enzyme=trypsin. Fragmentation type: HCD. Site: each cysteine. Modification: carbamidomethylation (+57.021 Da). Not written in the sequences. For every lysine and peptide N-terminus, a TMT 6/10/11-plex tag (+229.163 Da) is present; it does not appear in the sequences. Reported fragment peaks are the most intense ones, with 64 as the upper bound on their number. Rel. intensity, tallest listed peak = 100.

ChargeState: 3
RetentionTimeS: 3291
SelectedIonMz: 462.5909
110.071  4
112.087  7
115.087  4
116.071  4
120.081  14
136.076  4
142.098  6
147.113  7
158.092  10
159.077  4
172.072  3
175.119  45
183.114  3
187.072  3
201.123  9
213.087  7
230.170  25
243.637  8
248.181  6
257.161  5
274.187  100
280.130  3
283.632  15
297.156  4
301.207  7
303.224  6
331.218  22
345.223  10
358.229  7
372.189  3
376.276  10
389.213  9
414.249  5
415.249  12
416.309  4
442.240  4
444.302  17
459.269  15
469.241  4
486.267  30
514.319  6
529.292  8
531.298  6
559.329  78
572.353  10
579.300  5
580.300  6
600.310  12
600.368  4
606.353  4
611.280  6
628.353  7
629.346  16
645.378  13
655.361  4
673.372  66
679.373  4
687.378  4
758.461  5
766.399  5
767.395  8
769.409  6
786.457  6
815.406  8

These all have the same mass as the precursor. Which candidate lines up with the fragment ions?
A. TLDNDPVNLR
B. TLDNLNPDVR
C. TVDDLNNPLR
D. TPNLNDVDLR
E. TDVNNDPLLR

Option B: TLDNLNPDVR. Totals of matched b and y ions: 5 for A, 11 for B, 2 for C, 2 for D and 2 for E.

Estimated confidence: 99%
Ion assignments:
m/z 175.119: y1 +R
m/z 274.187: y2 +V
m/z 389.213: y3 +D
m/z 486.267: y4 +P
m/z 243.637: y4^2+
m/z 600.310: y5 +N
m/z 331.218: b1 +T
m/z 444.302: b2 +L
m/z 559.329: b3 +D
m/z 673.372: b4 +N
m/z 786.457: b5 +L
m/z 158.092: y1-17
m/z 257.161: y2-17
m/z 372.189: y3-17
m/z 469.241: y4-17
m/z 655.361: b4-18
m/z 303.224: a1
m/z 416.309: a2
m/z 645.378: a4
m/z 758.461: a5
m/z 213.087: int. PD
m/z 112.087: immonium R-17
m/z 230.170: intact tag